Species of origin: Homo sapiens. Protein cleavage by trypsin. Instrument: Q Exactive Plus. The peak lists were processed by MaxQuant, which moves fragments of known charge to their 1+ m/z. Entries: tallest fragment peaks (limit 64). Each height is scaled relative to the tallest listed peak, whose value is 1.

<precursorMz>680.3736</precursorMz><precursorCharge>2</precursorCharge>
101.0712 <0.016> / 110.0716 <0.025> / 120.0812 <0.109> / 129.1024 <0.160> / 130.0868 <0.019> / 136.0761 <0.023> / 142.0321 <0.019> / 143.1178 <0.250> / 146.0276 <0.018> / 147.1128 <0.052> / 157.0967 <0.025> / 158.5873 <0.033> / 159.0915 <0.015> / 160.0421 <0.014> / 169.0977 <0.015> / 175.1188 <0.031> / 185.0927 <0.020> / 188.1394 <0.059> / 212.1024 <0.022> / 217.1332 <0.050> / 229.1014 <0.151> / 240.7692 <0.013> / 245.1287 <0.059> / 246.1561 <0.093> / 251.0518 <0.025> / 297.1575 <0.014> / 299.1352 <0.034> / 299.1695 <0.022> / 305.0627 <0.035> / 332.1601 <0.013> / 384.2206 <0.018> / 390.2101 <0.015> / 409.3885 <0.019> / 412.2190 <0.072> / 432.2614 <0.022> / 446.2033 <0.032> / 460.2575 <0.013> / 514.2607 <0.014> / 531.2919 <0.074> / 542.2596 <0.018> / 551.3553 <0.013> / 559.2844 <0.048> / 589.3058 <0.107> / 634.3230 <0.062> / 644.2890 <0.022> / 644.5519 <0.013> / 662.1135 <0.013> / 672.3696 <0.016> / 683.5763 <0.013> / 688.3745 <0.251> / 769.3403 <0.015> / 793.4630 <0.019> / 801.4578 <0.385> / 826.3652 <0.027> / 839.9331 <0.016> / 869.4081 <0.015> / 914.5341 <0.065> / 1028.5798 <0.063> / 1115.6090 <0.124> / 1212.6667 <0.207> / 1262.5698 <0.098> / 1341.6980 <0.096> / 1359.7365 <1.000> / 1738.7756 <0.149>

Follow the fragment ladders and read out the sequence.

The 2+ precursor ion, m/z 680.3736, has neutral mass 1358.733 Da.

Here is the y series, read from the C-terminus and starting from water plus a proton (19.018):
y1 175.1188: +156.1010 = R
y2 246.1561: +71.0373 = A
y 589.3058: +343.1497 = unidentified residues
y 688.3745: +99.0687 = V
y 801.4578: +113.0833 = L/I
y 914.5341: +113.0763 = L/I
y 1028.5798: +114.0457 = N
y 1115.6090: +87.0292 = S
y 1212.6667: +97.0577 = P
Remaining mass between the last y ion and MH+: 147.07 = F

In the b series, reading runs from the N-terminus and begins at a proton (1.007):
b2 245.1287: +244.1214 = possibly F + P, or L/I + M (order not shown)
b3 332.1601: +87.0314 = S
b4 446.2033: +114.0432 = N
b5 559.2844: +113.0811 = L/I
b6 672.3696: +113.0852 = L/I

So far the sequence reads FPSNLLV{343.1497}AR, with masses in place of the unread parts. L is written for L/I.

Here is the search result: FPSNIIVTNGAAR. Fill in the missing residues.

The gap of 343.1497 is TNGA, calculated 343.149.
The whole peptide comes to 1358.731 Da, against 1358.733 measured.

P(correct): 99%
Fragment assignments:
- 1359.7365: parent
- 801.4578: y8
- 688.3745: y7
- 1212.6667: y12
- 1115.6090: y11
- 120.0812: immonium F
- 589.3058: y6
- 246.1561: y2
- 531.2919: a5
- 412.2190: internal PSNI
- 914.5341: y9
- 1028.5798: y10
- 245.1287: b2
- 217.1332: a2
- 559.2844: b5
- 299.1352: internal PSN
- 446.2033: b4
- 175.1188: y1
- 542.2596: b5-NH3
- 672.3696: b6
- 332.1601: b3